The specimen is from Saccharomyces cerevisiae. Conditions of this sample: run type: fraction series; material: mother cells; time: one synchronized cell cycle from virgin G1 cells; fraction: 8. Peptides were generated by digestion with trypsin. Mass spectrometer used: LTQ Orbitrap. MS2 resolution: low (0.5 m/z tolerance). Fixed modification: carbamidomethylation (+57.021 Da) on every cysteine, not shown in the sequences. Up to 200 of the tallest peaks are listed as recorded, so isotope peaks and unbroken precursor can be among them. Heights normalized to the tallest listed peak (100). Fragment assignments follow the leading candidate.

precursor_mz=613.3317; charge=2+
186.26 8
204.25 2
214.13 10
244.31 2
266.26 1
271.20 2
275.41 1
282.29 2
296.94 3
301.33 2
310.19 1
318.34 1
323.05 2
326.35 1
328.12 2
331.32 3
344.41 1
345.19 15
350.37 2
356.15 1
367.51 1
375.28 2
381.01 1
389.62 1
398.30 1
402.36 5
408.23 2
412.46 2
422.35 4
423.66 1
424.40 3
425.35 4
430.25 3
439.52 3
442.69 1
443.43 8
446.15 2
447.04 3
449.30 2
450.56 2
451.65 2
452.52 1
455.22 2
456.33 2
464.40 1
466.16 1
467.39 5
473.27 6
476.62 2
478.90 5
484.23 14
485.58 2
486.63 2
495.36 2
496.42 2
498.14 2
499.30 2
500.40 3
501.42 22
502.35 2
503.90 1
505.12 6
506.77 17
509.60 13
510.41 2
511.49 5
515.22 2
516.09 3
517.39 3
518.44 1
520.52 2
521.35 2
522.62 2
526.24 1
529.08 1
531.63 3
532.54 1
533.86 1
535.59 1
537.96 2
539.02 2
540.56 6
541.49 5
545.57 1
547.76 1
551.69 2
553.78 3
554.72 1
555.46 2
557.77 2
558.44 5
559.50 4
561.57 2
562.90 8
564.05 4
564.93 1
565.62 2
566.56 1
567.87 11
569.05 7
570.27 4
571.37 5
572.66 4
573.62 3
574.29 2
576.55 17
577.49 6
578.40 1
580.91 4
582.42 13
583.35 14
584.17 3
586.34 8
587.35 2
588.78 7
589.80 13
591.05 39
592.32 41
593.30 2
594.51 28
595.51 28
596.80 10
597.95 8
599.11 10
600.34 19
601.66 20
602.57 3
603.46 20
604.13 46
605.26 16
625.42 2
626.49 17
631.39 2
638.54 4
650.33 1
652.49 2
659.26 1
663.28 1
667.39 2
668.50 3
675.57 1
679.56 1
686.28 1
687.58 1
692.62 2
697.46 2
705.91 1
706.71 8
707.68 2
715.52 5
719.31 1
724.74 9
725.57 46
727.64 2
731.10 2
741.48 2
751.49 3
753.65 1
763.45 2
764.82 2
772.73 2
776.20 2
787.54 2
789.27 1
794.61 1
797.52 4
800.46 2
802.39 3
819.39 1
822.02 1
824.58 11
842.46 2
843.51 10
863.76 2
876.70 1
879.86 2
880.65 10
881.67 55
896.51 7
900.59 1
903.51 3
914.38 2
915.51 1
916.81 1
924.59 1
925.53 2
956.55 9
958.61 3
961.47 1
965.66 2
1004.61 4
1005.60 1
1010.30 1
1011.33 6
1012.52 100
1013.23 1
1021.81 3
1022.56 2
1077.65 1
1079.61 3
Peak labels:
m/z 424.40: y4+
m/z 511.49: y5+ +S
m/z 626.49: y6+ +D
m/z 725.57: y7+ +V
m/z 824.58: y8+ +V
m/z 881.67: y9+ +G
m/z 1012.52: y10+ +M
m/z 506.77: y10++
m/z 214.13: b2+ +NV
m/z 345.19: b3+ +M
m/z 402.36: b4+ +G
m/z 501.42: b5+ +V
m/z 600.34: b6+ +V
m/z 715.52: b7+ +D
m/z 802.39: b8+ +S
m/z 903.51: b9+ +T
m/z 484.23: b5-NH3+
m/z 582.42: b6-H2O+
m/z 583.35: b6-NH3+
m/z 697.46: b7-H2O+
m/z 186.26: a2+
m/z 473.27: a5+
m/z 604.13: precursor-H2O++
m/z 502.35: b5+ M+1
m/z 584.17: b6-NH3+ M+1
First choice: NVMGVVDSTLGK(+6), 99%
PTMs: a heavy SILAC label on K12
Formula: C45[13C]6H90N14O18S
Monoisotopic mass: 1224.6480 Da
Precursor mass error: +0.7 ppm
Matched intensity: 39%
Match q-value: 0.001
Species: Saccharomyces cerevisiae
Observed mass: 1224.649 Da